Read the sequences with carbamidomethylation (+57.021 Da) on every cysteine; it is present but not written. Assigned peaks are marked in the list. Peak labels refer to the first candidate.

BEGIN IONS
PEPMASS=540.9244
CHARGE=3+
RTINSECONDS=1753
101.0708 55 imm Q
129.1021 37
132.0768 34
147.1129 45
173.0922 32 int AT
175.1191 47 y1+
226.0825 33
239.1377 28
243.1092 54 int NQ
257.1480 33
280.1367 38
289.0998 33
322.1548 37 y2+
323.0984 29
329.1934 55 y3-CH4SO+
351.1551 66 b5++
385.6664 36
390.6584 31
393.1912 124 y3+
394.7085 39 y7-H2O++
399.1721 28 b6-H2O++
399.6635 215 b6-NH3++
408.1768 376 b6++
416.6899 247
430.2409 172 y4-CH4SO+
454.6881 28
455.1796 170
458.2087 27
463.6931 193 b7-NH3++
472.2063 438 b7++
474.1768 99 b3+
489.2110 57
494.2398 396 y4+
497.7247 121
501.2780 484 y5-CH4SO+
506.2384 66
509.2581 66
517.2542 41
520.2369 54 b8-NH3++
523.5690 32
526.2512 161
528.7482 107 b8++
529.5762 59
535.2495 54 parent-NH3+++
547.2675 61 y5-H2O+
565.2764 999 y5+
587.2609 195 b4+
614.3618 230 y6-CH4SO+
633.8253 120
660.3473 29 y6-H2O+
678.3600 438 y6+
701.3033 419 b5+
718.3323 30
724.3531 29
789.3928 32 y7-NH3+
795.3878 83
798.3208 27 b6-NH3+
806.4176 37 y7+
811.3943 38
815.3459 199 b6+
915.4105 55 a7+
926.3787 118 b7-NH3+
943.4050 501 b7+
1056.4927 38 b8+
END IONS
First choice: (+42.01)-CRDLNNQLATAM(+15.99)R
Confidence in the match: leaning

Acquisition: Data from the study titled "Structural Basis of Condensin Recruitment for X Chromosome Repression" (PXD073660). Species of origin: Caenorhabditis elegans. Experimental condition: treatment: BS3 cross-linking; dose: 0.5 mM BS3; extract: in-gel trypsin digest of cross-linked bands. Proteolysis: trypsin. The spectra were recorded on Orbitrap Ascend.